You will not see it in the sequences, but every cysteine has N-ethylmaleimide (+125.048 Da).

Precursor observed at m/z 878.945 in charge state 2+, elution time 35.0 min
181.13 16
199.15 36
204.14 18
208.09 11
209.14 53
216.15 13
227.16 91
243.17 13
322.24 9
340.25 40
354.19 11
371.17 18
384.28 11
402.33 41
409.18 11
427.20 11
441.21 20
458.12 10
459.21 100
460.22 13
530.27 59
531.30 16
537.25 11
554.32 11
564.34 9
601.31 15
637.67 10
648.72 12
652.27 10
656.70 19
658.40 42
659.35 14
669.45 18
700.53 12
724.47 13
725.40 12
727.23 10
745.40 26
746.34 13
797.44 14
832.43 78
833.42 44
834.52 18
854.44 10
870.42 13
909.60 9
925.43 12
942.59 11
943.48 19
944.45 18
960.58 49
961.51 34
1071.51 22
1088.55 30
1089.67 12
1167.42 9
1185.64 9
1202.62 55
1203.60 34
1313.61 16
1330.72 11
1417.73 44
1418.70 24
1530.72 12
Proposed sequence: [+42.0106]-LALSQNQQSSGAAGPTGK, 65%
Measured neutral mass: 1755.875 Da
Fragment annotation: 459.21 y5 | 227.16 b2 | 832.43 y10 | 530.27 y6 | 1202.62 y13 | 209.14 b2-H2O | 960.58 y11 | 833.42 y10 iso1 | 1417.73 y15 | 658.40 y8 | 402.33 y4 | 340.25 b3 | 199.15 a2 | 961.51 y11 iso1 | 1203.60 y13 iso1 | 1088.55 y12 | 745.40 y9 | 1418.70 y15 iso1 | 1071.51 y12-NH3 | 441.21 y5-H2O | 943.48 y11-NH3 | 204.14 y2 | 669.45 b6 | 1313.61 y14-NH3 | 531.30 y6 iso1 | 601.31 y7 | 797.44 b7 | 659.35 y8 iso1 | 460.22 y5 iso1 | 746.34 y9 iso1 | 700.53 y15-H2O++ | 1089.67 y12 iso1 | 1530.72 y16 | 925.43 b8 | 1330.72 y14 | 409.18 b4-H2O | 537.25 b5-H2O | 427.20 b4 | 384.28 y4-H2O | 652.27 b6-NH3 | 322.24 b3-H2O

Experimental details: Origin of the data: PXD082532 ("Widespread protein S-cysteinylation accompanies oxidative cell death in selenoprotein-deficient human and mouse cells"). The study covers Homo sapiens and Mus musculus. The study asks whether disrupting selenocysteine metabolism upstream of GPX4 drives oxidative cell death, measuring protein S-cysteinylation. PSTK-knockout human HT-1080 cells and Txnrd1-knockout mouse Pfa1 cells were treated with or without buthionine sulfoximine to deplete glutathione, in the presence of liproxstatin-1, and cysteinylated, NEM-capped and unmodified cysteines were quantified in the same run. Conditions of this sample: extract: in-gel tryptic digest. Digestion protease: trypsin. MS2 spectra: HCD, acquired on Orbitrap Fusion Lumos. Low-resolution MS/MS; allow 0.5 m/z on fragment masses.